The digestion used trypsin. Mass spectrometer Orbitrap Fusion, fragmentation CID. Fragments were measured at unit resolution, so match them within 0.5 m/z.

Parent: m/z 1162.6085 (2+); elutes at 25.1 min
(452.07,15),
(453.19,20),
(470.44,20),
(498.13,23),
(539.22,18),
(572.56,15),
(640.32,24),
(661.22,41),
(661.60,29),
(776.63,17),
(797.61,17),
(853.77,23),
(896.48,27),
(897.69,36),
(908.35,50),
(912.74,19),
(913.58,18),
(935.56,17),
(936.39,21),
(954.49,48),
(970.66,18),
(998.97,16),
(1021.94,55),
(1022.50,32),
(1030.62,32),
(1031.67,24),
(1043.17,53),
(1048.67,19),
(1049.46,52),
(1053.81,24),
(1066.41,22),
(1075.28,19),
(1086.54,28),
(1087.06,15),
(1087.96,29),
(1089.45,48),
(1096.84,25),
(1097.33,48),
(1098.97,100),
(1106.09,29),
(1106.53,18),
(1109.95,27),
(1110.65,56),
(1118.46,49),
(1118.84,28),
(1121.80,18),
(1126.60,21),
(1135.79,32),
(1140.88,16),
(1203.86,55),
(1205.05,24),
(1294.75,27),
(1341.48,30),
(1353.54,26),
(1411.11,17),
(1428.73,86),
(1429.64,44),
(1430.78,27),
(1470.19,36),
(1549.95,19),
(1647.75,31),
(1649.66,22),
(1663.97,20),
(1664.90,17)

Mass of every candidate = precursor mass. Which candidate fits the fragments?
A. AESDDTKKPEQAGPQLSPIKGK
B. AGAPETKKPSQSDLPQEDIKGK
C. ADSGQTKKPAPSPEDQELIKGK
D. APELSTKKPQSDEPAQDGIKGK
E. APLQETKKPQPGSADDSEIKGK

Answer: E, APLQETKKPQPGSADDSEIKGK. b and y ions that find a matching peak: 3 for A, 4 for B, 3 for C, 5 for D and 14 for E.

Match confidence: confident, 99%
What each peak is: 539.22 is b5, 640.32 is b6, 661.22 is y6, 776.63 is y7, 896.48 is b8, 1021.94 is y19++, 1049.46 is y10, 1089.45 is b21++ or y11-NH3, 1106.53 is y11, 1121.80 is b10, 1203.86 is y12, 1205.05 is y12 M+1, 1428.73 is y14, 1429.64 is y14 M+1, 1663.97 is b16, 1664.90 is b16 M+1